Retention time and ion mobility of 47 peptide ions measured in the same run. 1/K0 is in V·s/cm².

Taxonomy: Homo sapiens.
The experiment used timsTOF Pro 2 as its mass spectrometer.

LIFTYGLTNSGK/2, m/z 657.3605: 70.1 min, 1/K0 1.036
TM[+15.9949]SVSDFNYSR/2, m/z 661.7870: 45.0 min, 1/K0 0.971
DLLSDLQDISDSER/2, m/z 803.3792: 90.0 min, 1/K0 1.051
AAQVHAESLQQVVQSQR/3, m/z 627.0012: 50.6 min, 1/K0 0.943
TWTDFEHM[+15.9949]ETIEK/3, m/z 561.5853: 56.6 min, 1/K0 0.895
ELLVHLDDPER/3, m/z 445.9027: 58.7 min, 1/K0 0.820
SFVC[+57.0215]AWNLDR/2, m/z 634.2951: 68.5 min, 1/K0 0.937
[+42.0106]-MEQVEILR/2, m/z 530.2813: 77.8 min, 1/K0 0.890
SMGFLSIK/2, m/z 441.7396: 65.3 min, 1/K0 0.816
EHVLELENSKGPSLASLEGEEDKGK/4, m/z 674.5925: 59.8 min, 1/K0 0.993
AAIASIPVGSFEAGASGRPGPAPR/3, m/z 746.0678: 66.8 min, 1/K0 1.036
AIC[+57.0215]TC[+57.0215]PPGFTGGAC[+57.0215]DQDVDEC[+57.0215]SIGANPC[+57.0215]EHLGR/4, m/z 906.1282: 67.7 min, 1/K0 1.072
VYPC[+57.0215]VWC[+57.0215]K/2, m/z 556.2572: 54.8 min, 1/K0 0.891
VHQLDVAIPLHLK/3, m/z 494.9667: 65.4 min, 1/K0 0.844
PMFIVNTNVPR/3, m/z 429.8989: 67.0 min, 1/K0 0.805
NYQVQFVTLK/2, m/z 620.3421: 66.4 min, 1/K0 0.969
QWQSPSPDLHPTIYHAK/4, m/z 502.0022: 54.6 min, 1/K0 0.831
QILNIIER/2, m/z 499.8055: 62.7 min, 1/K0 0.876
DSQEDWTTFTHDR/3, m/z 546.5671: 56.4 min, 1/K0 0.854
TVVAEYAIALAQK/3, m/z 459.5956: 72.9 min, 1/K0 0.794
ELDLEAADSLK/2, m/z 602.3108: 63.8 min, 1/K0 0.976
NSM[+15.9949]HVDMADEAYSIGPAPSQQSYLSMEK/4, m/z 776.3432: 70.7 min, 1/K0 1.008
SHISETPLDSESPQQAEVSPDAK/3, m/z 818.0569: 51.4 min, 1/K0 0.956
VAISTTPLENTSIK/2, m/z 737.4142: 61.3 min, 1/K0 1.035
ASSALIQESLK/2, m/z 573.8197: 52.3 min, 1/K0 0.940
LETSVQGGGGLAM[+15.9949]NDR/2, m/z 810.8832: 42.5 min, 1/K0 1.050
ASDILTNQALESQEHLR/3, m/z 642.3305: 58.3 min, 1/K0 0.931
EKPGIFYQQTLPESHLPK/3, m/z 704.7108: 60.0 min, 1/K0 0.964
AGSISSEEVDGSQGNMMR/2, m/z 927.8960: 48.7 min, 1/K0 1.106
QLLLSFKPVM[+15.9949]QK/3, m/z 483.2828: 62.2 min, 1/K0 0.836
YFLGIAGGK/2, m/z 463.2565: 61.2 min, 1/K0 0.831
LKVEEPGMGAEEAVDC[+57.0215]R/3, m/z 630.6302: 53.6 min, 1/K0 0.880
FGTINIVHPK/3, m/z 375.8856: 50.9 min, 1/K0 0.738
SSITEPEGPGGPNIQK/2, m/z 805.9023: 47.0 min, 1/K0 1.040
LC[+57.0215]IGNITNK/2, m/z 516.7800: 51.1 min, 1/K0 0.869
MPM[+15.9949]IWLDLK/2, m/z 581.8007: 82.4 min, 1/K0 0.911
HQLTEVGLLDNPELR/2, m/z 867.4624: 67.8 min, 1/K0 1.112
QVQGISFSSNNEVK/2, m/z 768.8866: 52.4 min, 1/K0 1.028
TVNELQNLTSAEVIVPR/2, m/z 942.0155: 80.6 min, 1/K0 1.135
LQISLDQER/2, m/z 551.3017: 55.3 min, 1/K0 0.905
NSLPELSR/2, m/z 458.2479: 44.4 min, 1/K0 0.812
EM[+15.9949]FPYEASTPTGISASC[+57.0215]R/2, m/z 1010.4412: 62.5 min, 1/K0 1.178
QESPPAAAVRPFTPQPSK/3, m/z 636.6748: 51.3 min, 1/K0 0.973
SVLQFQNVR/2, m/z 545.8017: 55.8 min, 1/K0 0.895
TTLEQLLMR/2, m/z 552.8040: 77.0 min, 1/K0 0.891
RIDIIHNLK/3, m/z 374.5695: 43.9 min, 1/K0 0.727
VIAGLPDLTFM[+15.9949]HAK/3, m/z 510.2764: 71.7 min, 1/K0 0.821